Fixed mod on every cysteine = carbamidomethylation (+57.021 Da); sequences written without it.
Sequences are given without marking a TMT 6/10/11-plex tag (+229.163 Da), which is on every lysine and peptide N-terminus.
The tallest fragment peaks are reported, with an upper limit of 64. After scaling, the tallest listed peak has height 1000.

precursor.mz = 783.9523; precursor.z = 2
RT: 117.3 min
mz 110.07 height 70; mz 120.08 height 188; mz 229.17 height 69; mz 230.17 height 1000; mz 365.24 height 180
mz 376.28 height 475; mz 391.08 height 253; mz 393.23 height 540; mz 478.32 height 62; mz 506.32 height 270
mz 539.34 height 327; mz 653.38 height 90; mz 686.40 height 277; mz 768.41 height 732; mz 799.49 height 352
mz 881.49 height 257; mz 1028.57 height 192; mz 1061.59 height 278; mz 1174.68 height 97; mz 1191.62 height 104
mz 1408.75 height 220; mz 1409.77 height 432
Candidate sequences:
- YIFDLFYK: 99%
Elemental formula: C74[13C]8H117N11[15N]2O17
Calculated mass: 1565.8899 Da
Mass error: +0.1 ppm
Share of listed intensity explained: 84%
Cleavages seen: 7 of 7
Taxon: Mus musculus
Observed mass: 1565.890 Da
Matched peaks:
120.08  imm(F)
230.17  whole tag
365.24  a1
376.28  y1
393.23  b1
478.32  a2
506.32  b2
539.34  y2
653.38  b3
686.40  y3
768.41  b4
799.49  y4
881.49  b5
1028.57  b6
1061.59  y6
1174.68  y7
1191.62  b7

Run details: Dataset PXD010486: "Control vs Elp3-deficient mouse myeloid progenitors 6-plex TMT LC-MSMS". Source organism: Mus musculus. FACS-sorted Lin- Sca1- Kit+ cells; RIPA lysis, methanol-chloroform precipitation, TCEP/iodoacetamide, trypsin; TMT 6-plex labelling, offline C18 reversed-phase fractionation into 10 pools; nanoLC C18, Q Exactive Plus, top-20 DDA HCD. Conditions of this sample: material: bone marrow myeloid progenitor cells (Lineage- Sca1- Kit+); genotypes mixed: control (Elp3 floxed) and Elp3-deficient (Elp3 floxed vav-iCre), 3 each. Proteolysis was carried out with trypsin.